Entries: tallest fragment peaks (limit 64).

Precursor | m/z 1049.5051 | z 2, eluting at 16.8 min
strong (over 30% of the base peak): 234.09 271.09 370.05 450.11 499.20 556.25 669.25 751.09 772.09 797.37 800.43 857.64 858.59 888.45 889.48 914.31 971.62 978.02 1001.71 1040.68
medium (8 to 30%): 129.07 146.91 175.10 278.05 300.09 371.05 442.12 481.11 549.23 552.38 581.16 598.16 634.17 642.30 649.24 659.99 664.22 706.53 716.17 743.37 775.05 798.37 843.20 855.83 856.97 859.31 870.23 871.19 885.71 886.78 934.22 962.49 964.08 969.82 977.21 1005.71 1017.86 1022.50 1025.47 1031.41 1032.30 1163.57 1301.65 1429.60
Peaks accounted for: 1040.68 = parent-H2O 2+, 271.09 = b_3, 751.09 = y_7, 800.43 = y_16 2+, 234.09 = y_2, 797.37 = b_9, 450.11 = y_4, 556.25 = b_6, 669.25 = b_7, 1001.71 = y_9, 370.05 = b_4, 888.45 = y_8, 499.20 = b_5, 772.09 = y_15 2+, 914.31 = y_18 2+, 664.22 = y_6, 481.11 = b_5-H2O, 798.37 = b_9 M+1, 549.23 = y_5, 146.91 = y_1, 129.07 = y_1-H2O, 1429.60 = y_14, 1301.65 = y_12
Call: AAQVEGLGAGNELHSDVSESK
Probability: 99%
Other possibilities: nothing close
Chemical formula: C86H140N26O35; Monoisotopic mass: 2096.9974 Da; Precursor mass error: -0.9 ppm; Backbone bonds with an ion: 14 of 20; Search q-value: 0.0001; Order not shown by the fragments: A1-Q3, G8-A9, G10-E12, S18-E19

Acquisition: The study covers Drosophila melanogaster and Homo sapiens. Recorded for this sample: strain: S2. Protein digestion was performed with trypsin. Spectra were acquired on Orbitrap Fusion. Fragment masses are of low resolution, good to about 0.5 m/z.